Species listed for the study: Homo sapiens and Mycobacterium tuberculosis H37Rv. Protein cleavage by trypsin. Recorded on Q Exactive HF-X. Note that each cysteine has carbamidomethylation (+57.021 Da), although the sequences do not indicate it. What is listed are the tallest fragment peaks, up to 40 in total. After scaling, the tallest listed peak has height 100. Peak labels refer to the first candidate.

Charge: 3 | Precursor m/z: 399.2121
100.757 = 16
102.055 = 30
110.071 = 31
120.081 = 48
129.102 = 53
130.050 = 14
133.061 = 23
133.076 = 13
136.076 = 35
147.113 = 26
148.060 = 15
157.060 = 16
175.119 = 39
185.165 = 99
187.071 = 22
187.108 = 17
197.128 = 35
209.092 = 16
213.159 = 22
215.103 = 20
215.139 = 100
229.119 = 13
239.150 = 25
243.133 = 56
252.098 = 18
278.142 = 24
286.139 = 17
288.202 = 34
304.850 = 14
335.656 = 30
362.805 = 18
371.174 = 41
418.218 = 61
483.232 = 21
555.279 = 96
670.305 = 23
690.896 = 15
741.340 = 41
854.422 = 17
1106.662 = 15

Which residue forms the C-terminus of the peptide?
Arginine, symbol R.

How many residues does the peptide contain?
Number of residues: 10.

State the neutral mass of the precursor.
With 1.00728 as the proton mass, (m/z − 1.00728) × 3 = 1194.614 Da.

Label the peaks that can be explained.
175.119 y1 +R, 418.218 y3 +GW, 555.279 y4 +H, 278.142 y4^2+, 670.305 y5 +D, 335.656 y5^2+, 741.340 y6 +A, 371.174 y6^2+, 854.422 y7 +L, 213.159 b2 +VL, 483.232 y8-H2O^2+, 185.165 a2, 187.071 internal AD, 215.139 internal LE-CO, 243.133 internal LE, 102.055 imm. E, 110.071 imm. H

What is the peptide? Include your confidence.
1) VLELADHGWR: 99%

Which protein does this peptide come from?
Alanine dehydrogenase (ald, P9WQB1, Mycobacterium tuberculosis), residues 321 to 330.